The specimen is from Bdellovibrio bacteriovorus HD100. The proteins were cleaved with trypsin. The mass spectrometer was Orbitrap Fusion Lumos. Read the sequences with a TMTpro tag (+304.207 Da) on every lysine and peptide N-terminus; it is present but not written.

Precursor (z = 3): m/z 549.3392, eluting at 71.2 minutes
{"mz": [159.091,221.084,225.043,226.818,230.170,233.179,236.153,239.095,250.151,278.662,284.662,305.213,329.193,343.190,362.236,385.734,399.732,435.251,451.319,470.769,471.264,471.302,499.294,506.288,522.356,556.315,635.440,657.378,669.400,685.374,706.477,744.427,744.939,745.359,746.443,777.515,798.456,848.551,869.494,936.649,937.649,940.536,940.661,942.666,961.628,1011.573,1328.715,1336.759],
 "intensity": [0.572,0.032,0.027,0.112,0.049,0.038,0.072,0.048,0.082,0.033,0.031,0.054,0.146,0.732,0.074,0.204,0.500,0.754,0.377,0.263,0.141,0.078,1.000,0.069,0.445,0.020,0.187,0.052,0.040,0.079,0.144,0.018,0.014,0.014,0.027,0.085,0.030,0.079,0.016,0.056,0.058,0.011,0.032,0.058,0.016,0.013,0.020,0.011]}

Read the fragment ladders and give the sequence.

Precursor m/z = 549.3392, charge = 3+, neutral mass = 1644.996 Da.

y series, read from the C-terminus, starting from water plus a proton (19.018):
y1 451.319: +432.301 = K(+304.21)
y2 522.356: +71.037 = A
y3 635.440: +113.084 = L/I
y4 706.477: +71.037 = A
y5 777.515: +71.038 = A
y6 848.551: +71.036 = A
y7 961.628: +113.077 = L/I
Last y ion to whole peptide (MH+): 684.38 = an unresolved gap

b ladder, starting at 1.007 for a proton, read from the N-terminus:
b1 362.236: +361.229 = G with the terminal +304.21
b2 499.294: +137.058 = H
b3 685.374: +186.080 = W
b4 798.456: +113.082 = L/I
b5 869.494: +71.038 = A
b6 940.536: +71.042 = A
b7 1011.573: +71.037 = A
Remaining mass between the last b ion and MH+ - H2O: 616.42 = an unresolved gap

The peptide that matches is GHWLAAALAK, with a calculated mass of 1644.996 Da. The mass differences alone cannot distinguish L from I.

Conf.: 0.99
Peak annotations:
y1+ +K 451.319
y2+ +A 522.356
y3+ +L 635.440
y4+ +A 706.477
y5+ +A 777.515
y6+ +A 848.551
y7+ +L 961.628
b1+ +G 362.236
b2+ +H 499.294
b2++ 250.151
b3+ +W 685.374
b3++ 343.190
b4+ +L 798.456
b4++ 399.732
b5+ +A 869.494
b5++ 435.251
b6+ +A 940.536
b6++ 470.769
b7+ +A 1011.573
b7++ 506.288
a2+ 471.302
a3+ 657.378
imm. W 159.091
tag ion 305.213